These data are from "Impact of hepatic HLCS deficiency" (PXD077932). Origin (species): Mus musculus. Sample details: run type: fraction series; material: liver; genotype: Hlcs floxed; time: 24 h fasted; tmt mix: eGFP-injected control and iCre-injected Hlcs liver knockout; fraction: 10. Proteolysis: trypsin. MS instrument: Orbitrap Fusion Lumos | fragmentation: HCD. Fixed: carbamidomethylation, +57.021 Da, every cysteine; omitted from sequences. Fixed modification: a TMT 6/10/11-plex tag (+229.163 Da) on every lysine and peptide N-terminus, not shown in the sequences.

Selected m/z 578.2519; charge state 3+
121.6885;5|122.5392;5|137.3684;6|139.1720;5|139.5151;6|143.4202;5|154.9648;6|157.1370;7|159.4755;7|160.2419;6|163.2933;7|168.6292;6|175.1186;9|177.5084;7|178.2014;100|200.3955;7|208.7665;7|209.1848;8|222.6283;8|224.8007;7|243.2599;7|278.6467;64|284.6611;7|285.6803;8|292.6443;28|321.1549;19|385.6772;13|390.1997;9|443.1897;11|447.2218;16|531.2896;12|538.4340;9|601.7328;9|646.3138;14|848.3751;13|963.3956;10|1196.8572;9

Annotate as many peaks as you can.
- 175.1186: y(1)
- 531.2896: y(4)
- 646.3138: y(5)
- 848.3751: y(7)
- 963.3956: y(8)
- 390.1997: b(1)
- 447.2218: b(2)
- 292.6443: b(3)++
- 321.1549: b(4)++
- 385.6772: b(5)++
- 443.1897: b(6)++
- 601.7328: b(9)++

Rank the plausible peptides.
CGHGEDSDDLNER (prob. 99%)